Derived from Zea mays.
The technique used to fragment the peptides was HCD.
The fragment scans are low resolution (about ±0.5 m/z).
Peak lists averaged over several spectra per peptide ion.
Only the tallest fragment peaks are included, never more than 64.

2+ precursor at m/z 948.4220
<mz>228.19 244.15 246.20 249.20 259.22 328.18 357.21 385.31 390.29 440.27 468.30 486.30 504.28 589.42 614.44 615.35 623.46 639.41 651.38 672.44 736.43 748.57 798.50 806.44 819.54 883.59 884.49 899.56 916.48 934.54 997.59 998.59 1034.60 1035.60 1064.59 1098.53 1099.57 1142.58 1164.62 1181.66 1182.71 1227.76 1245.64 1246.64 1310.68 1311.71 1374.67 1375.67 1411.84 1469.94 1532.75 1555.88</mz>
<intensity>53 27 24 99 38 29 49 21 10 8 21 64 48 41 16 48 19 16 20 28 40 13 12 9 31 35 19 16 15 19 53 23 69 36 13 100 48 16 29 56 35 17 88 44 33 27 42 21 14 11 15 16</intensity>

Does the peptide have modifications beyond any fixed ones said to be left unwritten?
Yes: oxidation on M11.

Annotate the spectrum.
589.42 [y5] | 736.43 [y6] | 883.59 [y7] | 997.59 [y8] | 1098.53 [y9] | 1245.64 [y10] | 1374.67 [y11] | 1532.75 [y13] | 651.38 [b6] | 798.50 [b7] | 899.56 [b8] | 614.44 [y10-H2O(2+)] | 259.22 [b2-H2O] | 504.28 [b5-H2O] | 1142.58 [b10-H2O] | 249.20 [a2] | 623.46 [y10(2+) or a6] | 884.49 [y7+i] | 998.59 [y8+i] | 1099.57 [y9+i] | 1246.64 [y10+i] | 1375.67 [y11+i]

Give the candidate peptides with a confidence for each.
* EFSGTEFTNFM(+15.99)ELAEK (0.99)

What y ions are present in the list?
y5, y6, y7, y8, y9, y10, y11 and y13.

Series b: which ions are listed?
b6, b7 and b8.

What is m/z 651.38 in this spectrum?
For m/z 651.38, the assignment is b6: the first 6 residues (EFSGTE), charge 1+.